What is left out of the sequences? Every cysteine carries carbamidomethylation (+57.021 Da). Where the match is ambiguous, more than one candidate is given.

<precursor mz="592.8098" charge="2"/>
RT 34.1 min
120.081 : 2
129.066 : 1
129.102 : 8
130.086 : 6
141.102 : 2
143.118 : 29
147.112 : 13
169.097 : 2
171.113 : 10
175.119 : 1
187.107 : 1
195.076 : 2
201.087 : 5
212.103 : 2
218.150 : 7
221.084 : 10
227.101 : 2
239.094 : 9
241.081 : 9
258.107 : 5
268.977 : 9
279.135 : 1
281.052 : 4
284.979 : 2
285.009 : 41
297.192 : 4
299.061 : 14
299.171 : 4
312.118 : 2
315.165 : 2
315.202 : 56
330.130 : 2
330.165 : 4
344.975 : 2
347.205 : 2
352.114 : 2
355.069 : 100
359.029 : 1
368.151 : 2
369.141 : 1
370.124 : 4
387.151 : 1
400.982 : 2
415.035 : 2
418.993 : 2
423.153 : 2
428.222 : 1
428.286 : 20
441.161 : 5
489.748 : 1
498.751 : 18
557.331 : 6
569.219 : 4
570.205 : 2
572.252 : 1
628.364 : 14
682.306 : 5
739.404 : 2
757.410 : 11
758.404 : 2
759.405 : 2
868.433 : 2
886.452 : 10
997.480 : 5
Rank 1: GLQEEAELPAK
Confidence: high
Modified residues: none; Formula: C51H85N13O19; Calculated monoisotopic mass: 1183.6085 Da; Matched intensity: 48%; Bond coverage: 9 of 10; Protein match: Outer kinetochore KNL1 complex subunit ZWINT (ZWINT, O95229); Residues whose order the peaks leave open: G1-L2
Peak labels:
mz,ion
129.102,y1-H2O
130.086,y1-NH3
141.102,internal PA-CO
143.118,a2
147.112,y1
169.097,internal PA
171.113,b2
201.087,internal EA
218.150,y2
258.107,internal QE
297.192,y3-H2O
299.171,b3
312.118,internal EEA-H2O
315.202,y3
330.130,internal EEA
369.141,internal QEE-H2O
387.151,internal QEE
428.286,y4
498.751,y9-H2O++
557.331,y5
628.364,y6
739.404,y7-H2O
757.410,y7
868.433,y8-H2O
886.452,y8
997.480,y9-NH3

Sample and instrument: The specimen is from Homo sapiens. Which fragmentation method? HCD.